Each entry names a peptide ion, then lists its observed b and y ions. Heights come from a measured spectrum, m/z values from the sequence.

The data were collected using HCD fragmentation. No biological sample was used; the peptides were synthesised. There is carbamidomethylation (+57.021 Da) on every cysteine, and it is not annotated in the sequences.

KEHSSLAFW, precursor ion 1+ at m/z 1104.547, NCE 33
205.097 100 y_1
258.145 200 b_2
352.166 160 y_2
395.204 689 b_3
482.236 330 b_4
569.268 300 b_5
682.352 669 b_6
710.351 20 y_6
753.389 999 b_7
847.410 310 y_7
900.457 749 b_8
976.452 40 y_8

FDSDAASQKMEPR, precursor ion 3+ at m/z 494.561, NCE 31
175.119 180 y_1
263.103 330 b_2
272.172 779 y_2
330.679 30 y_5^2
350.135 20 b_3
401.214 130 y_3
438.224 150 y_7^2
473.742 170 y_8^2
509.261 370 y_9^2
532.255 260 y_4
566.774 150 y_10^2
610.290 999 y_11^2
660.350 260 y_5
667.804 809 y_12^2
788.408 110 y_6
875.440 270 y_7
946.477 130 y_8
1017.515 40 y_9

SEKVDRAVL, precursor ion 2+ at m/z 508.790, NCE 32
132.102 90 y_1
217.082 210 b_2
231.170 30 y_2
345.177 40 b_3
358.190 50 b_6^2
393.709 130 b_7^2
400.753 559 y_7^2
443.243 230 b_8^2
444.245 110 b_4
458.309 120 y_4
465.274 50 y_8^2
573.336 519 y_5
672.404 999 y_6
715.373 30 b_6
786.410 80 b_7
800.499 529 y_7
885.479 50 b_8